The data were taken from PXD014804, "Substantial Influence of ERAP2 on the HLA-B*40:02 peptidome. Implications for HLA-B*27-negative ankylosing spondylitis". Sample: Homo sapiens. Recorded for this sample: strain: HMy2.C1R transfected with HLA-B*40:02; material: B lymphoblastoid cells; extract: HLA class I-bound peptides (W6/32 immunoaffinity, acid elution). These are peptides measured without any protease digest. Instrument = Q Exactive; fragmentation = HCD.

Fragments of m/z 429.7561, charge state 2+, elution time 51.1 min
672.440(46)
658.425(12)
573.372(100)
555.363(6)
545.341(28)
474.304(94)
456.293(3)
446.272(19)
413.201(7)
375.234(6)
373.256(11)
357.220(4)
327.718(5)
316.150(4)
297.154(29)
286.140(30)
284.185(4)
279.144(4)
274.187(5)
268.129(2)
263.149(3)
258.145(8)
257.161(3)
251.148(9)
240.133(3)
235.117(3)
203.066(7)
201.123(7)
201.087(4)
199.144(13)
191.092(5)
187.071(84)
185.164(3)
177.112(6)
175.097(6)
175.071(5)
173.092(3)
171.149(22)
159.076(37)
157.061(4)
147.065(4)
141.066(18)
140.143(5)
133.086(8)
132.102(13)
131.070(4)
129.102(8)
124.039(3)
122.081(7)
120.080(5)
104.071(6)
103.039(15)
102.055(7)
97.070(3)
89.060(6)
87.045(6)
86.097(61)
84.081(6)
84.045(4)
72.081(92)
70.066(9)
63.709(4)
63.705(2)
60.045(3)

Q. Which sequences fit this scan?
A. {"GEVVTVRV": "99%"}

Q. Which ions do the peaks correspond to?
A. 72.081: immonium V | 84.045: immonium E-H2O | 102.055: immonium E | 159.076: a2 | 171.149: int. VV-CO | 187.071: b2 | 199.144: int. VV | 201.123: int. VT | 257.161: y2-NH3 | 258.145: a3 | 268.129: b3-H2O | 274.187: y2 | 286.140: b3 | 327.718: y6-H2O(2+) | 373.256: y3 | 456.293: y4-H2O | 474.304: y4 | 555.363: y5-H2O | 573.372: y5 | 672.440: y6

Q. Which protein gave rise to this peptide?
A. Golgi resident protein GCP60 (ACBD3, Q9H3P7), residues 400 to 407.

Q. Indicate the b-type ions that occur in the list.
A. b2 and b3.